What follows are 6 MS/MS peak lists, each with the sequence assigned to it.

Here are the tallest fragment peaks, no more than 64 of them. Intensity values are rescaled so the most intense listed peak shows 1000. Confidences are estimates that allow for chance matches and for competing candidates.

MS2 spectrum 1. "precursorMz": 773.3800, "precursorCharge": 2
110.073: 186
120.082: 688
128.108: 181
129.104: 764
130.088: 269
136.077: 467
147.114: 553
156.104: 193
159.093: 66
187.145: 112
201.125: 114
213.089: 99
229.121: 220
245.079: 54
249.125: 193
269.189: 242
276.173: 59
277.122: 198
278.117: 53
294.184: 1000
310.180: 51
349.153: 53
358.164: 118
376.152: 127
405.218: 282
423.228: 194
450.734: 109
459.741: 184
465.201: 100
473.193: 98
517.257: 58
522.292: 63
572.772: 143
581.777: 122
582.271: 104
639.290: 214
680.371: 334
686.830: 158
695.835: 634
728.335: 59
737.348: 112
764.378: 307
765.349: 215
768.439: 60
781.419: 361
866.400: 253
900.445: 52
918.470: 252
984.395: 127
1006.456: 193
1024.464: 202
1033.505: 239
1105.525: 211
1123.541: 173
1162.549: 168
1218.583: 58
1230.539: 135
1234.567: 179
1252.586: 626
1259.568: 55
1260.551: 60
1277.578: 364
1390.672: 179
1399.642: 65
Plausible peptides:
1) [Acetyl]-LLDEDHTGTVEFK [0.99]
Matched peaks:
110.073: 186 [imm H]
120.082: 688 [imm F]
128.108: 181 [a1]
129.104: 764 [y1-H2O]
130.088: 269 [y1-NH3]
136.077: 467 [unassigned]
147.114: 553 [y1]
156.104: 193 [b1]
159.093: 66 [unassigned]
187.145: 112 [unassigned]
201.125: 114 [internal TV]
213.089: 99 [unassigned]
229.121: 220 [internal LD]
245.079: 54 [internal DE]
249.125: 193 [internal EF-CO]
269.189: 242 [b2]
276.173: 59 [y2-H2O]
277.122: 198 [internal EF]
278.117: 53 [unassigned]
294.184: 1000 [y2]
310.180: 51 [unassigned]
349.153: 53 [unassigned]
358.164: 118 [internal LDE]
376.152: 127 [unassigned]
405.218: 282 [y3-H2O]
423.228: 194 [y3]
450.734: 109 [y8-H2O^2]
459.741: 184 [y8^2]
465.201: 100 [unassigned]
473.193: 98 [internal LDED]
517.257: 58 [y9^2]
522.292: 63 [y4]
572.772: 143 [y10-H2O^2]
581.777: 122 [y10^2]
582.271: 104 [unassigned]
639.290: 214 [y11^2]
680.371: 334 [y6]
686.830: 158 [y12-H2O^2]
695.835: 634 [y12^2]
728.335: 59 [unassigned]
737.348: 112 [unassigned]
764.378: 307 [prec-H2O^2]
765.349: 215 [b6]
768.439: 60 [unassigned]
781.419: 361 [y7]
866.400: 253 [b7]
900.445: 52 [unassigned]
918.470: 252 [y8]
984.395: 127 [unassigned]
1006.456: 193 [b9-H2O]
1024.464: 202 [b9]
1033.505: 239 [y9]
1105.525: 211 [b10-H2O]
1123.541: 173 [b10]
1162.549: 168 [y10]
1218.583: 58 [unassigned]
1230.539: 135 [unassigned]
1234.567: 179 [b11-H2O]
1252.586: 626 [b11]
1259.568: 55 [y11-H2O]
1260.551: 60 [y11-NH3]
1277.578: 364 [y11]
1390.672: 179 [y12]
1399.642: 65 [b12]

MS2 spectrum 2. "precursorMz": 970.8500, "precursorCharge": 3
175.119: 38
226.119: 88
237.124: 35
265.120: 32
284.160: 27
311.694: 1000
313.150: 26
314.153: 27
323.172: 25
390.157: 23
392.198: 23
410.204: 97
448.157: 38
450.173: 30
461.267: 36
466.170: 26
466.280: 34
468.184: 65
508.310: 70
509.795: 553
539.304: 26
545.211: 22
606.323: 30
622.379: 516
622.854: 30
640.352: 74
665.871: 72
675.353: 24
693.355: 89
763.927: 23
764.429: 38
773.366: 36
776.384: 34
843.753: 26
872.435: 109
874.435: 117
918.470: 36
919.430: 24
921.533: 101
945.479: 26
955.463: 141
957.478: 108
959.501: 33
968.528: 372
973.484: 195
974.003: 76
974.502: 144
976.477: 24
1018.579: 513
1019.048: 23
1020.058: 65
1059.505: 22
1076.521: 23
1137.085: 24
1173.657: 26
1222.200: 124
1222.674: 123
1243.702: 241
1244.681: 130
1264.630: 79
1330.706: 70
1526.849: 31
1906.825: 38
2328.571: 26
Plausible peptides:
1) [Acetyl]-HSNSPPLVTPPQSPVSPQPPAITQVHR [0.90]
Matched peaks:
175.119: 38 [y1]
226.119: 88 [internal PQ]
237.124: 35 [unassigned]
265.120: 32 [unassigned]
284.160: 27 [internal SPV]
311.694: 1000 [unassigned]
313.150: 26 [internal PQS]
314.153: 27 [unassigned]
323.172: 25 [internal PPQ]
390.157: 23 [unassigned]
392.198: 23 [unassigned]
410.204: 97 [internal PPQS]
448.157: 38 [unassigned]
450.173: 30 [b4-H2O]
461.267: 36 [y8^2]
466.170: 26 [unassigned]
466.280: 34 [unassigned]
468.184: 65 [b4]
508.310: 70 [internal PPLVT]
509.795: 553 [y9^2]
539.304: 26 [y4]
545.211: 22 [unassigned]
606.323: 30 [internal PPQSPV]
622.379: 516 [unassigned]
622.854: 30 [unassigned]
640.352: 74 [y5]
665.871: 72 [y12^2]
675.353: 24 [unassigned]
693.355: 89 [unassigned]
763.927: 23 [y14^2]
764.429: 38 [y14^2 M+1]
773.366: 36 [unassigned]
776.384: 34 [unassigned]
843.753: 26 [unassigned]
872.435: 109 [unassigned]
874.435: 117 [b8]
918.470: 36 [unassigned]
919.430: 24 [unassigned]
921.533: 101 [y8]
945.479: 26 [unassigned]
955.463: 141 [unassigned]
957.478: 108 [b9-H2O]
959.501: 33 [unassigned]
968.528: 372 [y18^2]
973.484: 195 [unassigned]
974.003: 76 [unassigned]
974.502: 144 [unassigned]
976.477: 24 [unassigned]
1018.579: 513 [y9]
1019.048: 23 [y19^2]
1020.058: 65 [unassigned]
1059.505: 22 [unassigned]
1076.521: 23 [unassigned]
1137.085: 24 [unassigned]
1173.657: 26 [y22^2]
1222.200: 124 [unassigned]
1222.674: 123 [unassigned]
1243.702: 241 [y11]
1244.681: 130 [unassigned]
1264.630: 79 [unassigned]
1330.706: 70 [y12]
1526.849: 31 [y14]
1906.825: 38 [unassigned]
2328.571: 26 [unassigned]

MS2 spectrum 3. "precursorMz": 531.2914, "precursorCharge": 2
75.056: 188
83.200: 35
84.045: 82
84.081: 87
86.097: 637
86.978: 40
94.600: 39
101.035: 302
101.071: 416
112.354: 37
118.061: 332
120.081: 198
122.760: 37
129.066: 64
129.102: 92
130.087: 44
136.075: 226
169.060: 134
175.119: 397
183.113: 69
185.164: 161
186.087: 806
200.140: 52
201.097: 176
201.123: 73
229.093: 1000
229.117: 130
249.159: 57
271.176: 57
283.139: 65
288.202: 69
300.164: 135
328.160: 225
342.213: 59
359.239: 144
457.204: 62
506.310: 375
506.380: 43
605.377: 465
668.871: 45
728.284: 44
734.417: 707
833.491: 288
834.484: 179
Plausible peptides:
1) [Carbamyl]-GQVEVFALR [0.99]
Matched peaks:
75.056: 188 [unassigned]
83.200: 35 [unassigned]
84.045: 82 [imm E-H2O]
84.081: 87 [unassigned]
86.097: 637 [imm L/I]
86.978: 40 [unassigned]
94.600: 39 [unassigned]
101.035: 302 [b1]
101.071: 416 [imm Q]
112.354: 37 [unassigned]
118.061: 332 [unassigned]
120.081: 198 [imm F]
122.760: 37 [unassigned]
129.066: 64 [unassigned]
129.102: 92 [unassigned]
130.087: 44 [unassigned]
136.075: 226 [unassigned]
169.060: 134 [unassigned]
175.119: 397 [y1]
183.113: 69 [unassigned]
185.164: 161 [unassigned]
186.087: 806 [unassigned]
200.140: 52 [unassigned]
201.097: 176 [a2]
201.123: 73 [internal VE-CO]
229.093: 1000 [b2]
229.117: 130 [internal VE]
249.159: 57 [unassigned]
271.176: 57 [y2-NH3]
283.139: 65 [unassigned]
288.202: 69 [y2]
300.164: 135 [a3]
328.160: 225 [b3]
342.213: 59 [y3-NH3]
359.239: 144 [y3]
457.204: 62 [b4]
506.310: 375 [y4]
506.380: 43 [unassigned]
605.377: 465 [y5]
668.871: 45 [unassigned]
728.284: 44 [unassigned]
734.417: 707 [y6]
833.491: 288 [y7]
834.484: 179 [unassigned]

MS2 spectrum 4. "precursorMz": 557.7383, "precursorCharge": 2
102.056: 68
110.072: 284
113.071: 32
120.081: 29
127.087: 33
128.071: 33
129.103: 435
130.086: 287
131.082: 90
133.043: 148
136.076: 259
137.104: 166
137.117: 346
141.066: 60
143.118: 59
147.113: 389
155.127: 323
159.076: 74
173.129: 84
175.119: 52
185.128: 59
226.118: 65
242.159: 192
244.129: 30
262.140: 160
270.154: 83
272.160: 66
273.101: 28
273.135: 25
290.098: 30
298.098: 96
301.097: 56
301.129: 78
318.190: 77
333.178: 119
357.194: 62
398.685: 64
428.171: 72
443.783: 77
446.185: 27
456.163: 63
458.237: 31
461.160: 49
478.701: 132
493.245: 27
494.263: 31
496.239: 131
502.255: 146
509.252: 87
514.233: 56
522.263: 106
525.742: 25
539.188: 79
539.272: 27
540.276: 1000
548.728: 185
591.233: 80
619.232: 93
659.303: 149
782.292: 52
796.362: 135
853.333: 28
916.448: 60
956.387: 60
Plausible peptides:
1) GTC[Carbamidomethyl]HYYAN[Deamidated]K [0.99]
Matched peaks:
102.056: 68 [unassigned]
110.072: 284 [imm H]
113.071: 32 [unassigned]
120.081: 29 [unassigned]
127.087: 33 [unassigned]
128.071: 33 [unassigned]
129.103: 435 [y1-H2O]
130.086: 287 [y1-NH3]
131.082: 90 [a2]
133.043: 148 [imm C(cam)]
136.076: 259 [imm Y]
137.104: 166 [unassigned]
137.117: 346 [unassigned]
141.066: 60 [b2-H2O]
143.118: 59 [unassigned]
147.113: 389 [y1]
155.127: 323 [unassigned]
159.076: 74 [b2]
173.129: 84 [unassigned]
175.119: 52 [unassigned]
185.128: 59 [unassigned]
226.118: 65 [unassigned]
242.159: 192 [unassigned]
244.129: 30 [y2-H2O]
262.140: 160 [y2]
270.154: 83 [unassigned]
272.160: 66 [unassigned]
273.101: 28 [unassigned]
273.135: 25 [unassigned]
290.098: 30 [unassigned]
298.098: 96 [unassigned]
301.097: 56 [b3-H2O]
301.129: 78 [unassigned]
318.190: 77 [unassigned]
333.178: 119 [y3]
357.194: 62 [unassigned]
398.685: 64 [y6^2]
428.171: 72 [a4]
443.783: 77 [unassigned]
446.185: 27 [unassigned]
456.163: 63 [b4]
458.237: 31 [unassigned]
461.160: 49 [internal C[Carbamidomethyl]HY]
478.701: 132 [y7^2]
493.245: 27 [unassigned]
494.263: 31 [unassigned]
496.239: 131 [y4]
502.255: 146 [unassigned]
509.252: 87 [unassigned]
514.233: 56 [unassigned]
522.263: 106 [unassigned]
525.742: 25 [unassigned]
539.188: 79 [unassigned]
539.272: 27 [unassigned]
540.276: 1000 [unassigned]
548.728: 185 [prec-H2O^2]
591.233: 80 [a5]
619.232: 93 [b5]
659.303: 149 [y5]
782.292: 52 [b6]
796.362: 135 [y6]
853.333: 28 [b7]
916.448: 60 [unassigned]
956.387: 60 [y7]

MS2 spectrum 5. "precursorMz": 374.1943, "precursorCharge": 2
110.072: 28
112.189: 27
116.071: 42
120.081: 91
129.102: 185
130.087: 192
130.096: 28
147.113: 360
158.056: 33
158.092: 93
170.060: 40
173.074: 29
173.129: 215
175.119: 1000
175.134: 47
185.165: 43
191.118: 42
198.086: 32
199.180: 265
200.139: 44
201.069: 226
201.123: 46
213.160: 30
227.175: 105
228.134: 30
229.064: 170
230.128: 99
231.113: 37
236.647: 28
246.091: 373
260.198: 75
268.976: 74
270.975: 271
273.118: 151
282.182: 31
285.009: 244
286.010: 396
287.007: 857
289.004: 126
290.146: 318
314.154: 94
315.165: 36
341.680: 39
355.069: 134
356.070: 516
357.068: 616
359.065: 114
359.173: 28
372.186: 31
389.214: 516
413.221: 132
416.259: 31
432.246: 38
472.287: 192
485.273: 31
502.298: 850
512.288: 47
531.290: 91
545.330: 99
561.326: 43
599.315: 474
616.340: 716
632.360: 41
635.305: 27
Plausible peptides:
1) MNLVDR [0.99]
Matched peaks:
110.072: 28 [unassigned]
112.189: 27 [unassigned]
116.071: 42 [unassigned]
120.081: 91 [unassigned]
129.102: 185 [unassigned]
130.087: 192 [unassigned]
130.096: 28 [unassigned]
147.113: 360 [unassigned]
158.056: 33 [unassigned]
158.092: 93 [y1-NH3]
170.060: 40 [unassigned]
173.074: 29 [unassigned]
173.129: 215 [unassigned]
175.119: 1000 [y1]
175.134: 47 [unassigned]
185.165: 43 [internal LV-CO]
191.118: 42 [unassigned]
198.086: 32 [unassigned]
199.180: 265 [unassigned]
200.139: 44 [internal NL-CO]
201.069: 226 [unassigned]
201.123: 46 [unassigned]
213.160: 30 [internal LV]
227.175: 105 [unassigned]
228.134: 30 [internal NL]
229.064: 170 [b2-NH3]
230.128: 99 [unassigned]
231.113: 37 [unassigned]
236.647: 28 [unassigned]
246.091: 373 [b2]
260.198: 75 [unassigned]
268.976: 74 [unassigned]
270.975: 271 [unassigned]
273.118: 151 [y2-NH3]
282.182: 31 [unassigned]
285.009: 244 [unassigned]
286.010: 396 [unassigned]
287.007: 857 [unassigned]
289.004: 126 [unassigned]
290.146: 318 [y2]
314.154: 94 [unassigned]
315.165: 36 [unassigned]
341.680: 39 [unassigned]
355.069: 134 [unassigned]
356.070: 516 [unassigned]
357.068: 616 [unassigned]
359.065: 114 [unassigned]
359.173: 28 [b3]
372.186: 31 [y3-NH3]
389.214: 516 [y3]
413.221: 132 [unassigned]
416.259: 31 [unassigned]
432.246: 38 [unassigned]
472.287: 192 [unassigned]
485.273: 31 [y4-NH3]
502.298: 850 [y4]
512.288: 47 [unassigned]
531.290: 91 [unassigned]
545.330: 99 [unassigned]
561.326: 43 [unassigned]
599.315: 474 [y5-NH3]
616.340: 716 [y5]
632.360: 41 [unassigned]
635.305: 27 [unassigned]

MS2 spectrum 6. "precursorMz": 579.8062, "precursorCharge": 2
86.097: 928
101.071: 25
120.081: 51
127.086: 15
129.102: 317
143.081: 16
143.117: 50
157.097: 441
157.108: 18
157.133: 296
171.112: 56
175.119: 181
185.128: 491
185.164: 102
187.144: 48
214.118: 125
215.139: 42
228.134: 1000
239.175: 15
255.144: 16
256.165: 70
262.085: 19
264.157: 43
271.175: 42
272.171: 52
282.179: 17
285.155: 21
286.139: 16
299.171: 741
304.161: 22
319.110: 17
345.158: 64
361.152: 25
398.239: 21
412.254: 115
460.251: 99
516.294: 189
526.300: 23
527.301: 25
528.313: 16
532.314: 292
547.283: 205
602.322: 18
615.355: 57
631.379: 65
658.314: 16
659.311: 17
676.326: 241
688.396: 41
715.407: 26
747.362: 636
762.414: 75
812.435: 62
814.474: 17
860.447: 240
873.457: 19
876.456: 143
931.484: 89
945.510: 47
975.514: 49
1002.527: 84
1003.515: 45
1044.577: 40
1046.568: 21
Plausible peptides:
1) [Carbamyl]-LAAIAESGVER [0.90]
Matched peaks:
86.097: 928 [imm L/I]
101.071: 25 [unassigned]
120.081: 51 [unassigned]
127.086: 15 [unassigned]
129.102: 317 [a1]
143.081: 16 [internal AA]
143.117: 50 [unassigned]
157.097: 441 [b1]
157.108: 18 [y1-H2O]
157.133: 296 [internal AI-CO]
171.112: 56 [unassigned]
175.119: 181 [y1]
185.128: 491 [internal AI]
185.164: 102 [unassigned]
187.144: 48 [unassigned]
214.118: 125 [unassigned]
215.139: 42 [unassigned]
228.134: 1000 [b2]
239.175: 15 [unassigned]
255.144: 16 [unassigned]
256.165: 70 [internal AAI]
262.085: 19 [unassigned]
264.157: 43 [unassigned]
271.175: 42 [a3]
272.171: 52 [unassigned]
282.179: 17 [unassigned]
285.155: 21 [unassigned]
286.139: 16 [internal GVE]
299.171: 741 [b3]
304.161: 22 [y2]
319.110: 17 [unassigned]
345.158: 64 [unassigned]
361.152: 25 [unassigned]
398.239: 21 [unassigned]
412.254: 115 [b4]
460.251: 99 [y4]
516.294: 189 [unassigned]
526.300: 23 [unassigned]
527.301: 25 [unassigned]
528.313: 16 [unassigned]
532.314: 292 [unassigned]
547.283: 205 [y5]
602.322: 18 [unassigned]
615.355: 57 [unassigned]
631.379: 65 [unassigned]
658.314: 16 [y6-H2O]
659.311: 17 [unassigned]
676.326: 241 [y6]
688.396: 41 [unassigned]
715.407: 26 [unassigned]
747.362: 636 [y7]
762.414: 75 [unassigned]
812.435: 62 [unassigned]
814.474: 17 [unassigned]
860.447: 240 [y8]
873.457: 19 [unassigned]
876.456: 143 [unassigned]
931.484: 89 [y9]
945.510: 47 [unassigned]
975.514: 49 [unassigned]
1002.527: 84 [y10]
1003.515: 45 [unassigned]
1044.577: 40 [unassigned]
1046.568: 21 [unassigned]

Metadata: The sample comes from Homo sapiens. Digestion: trypsin. Peptide fragmentation: HCD.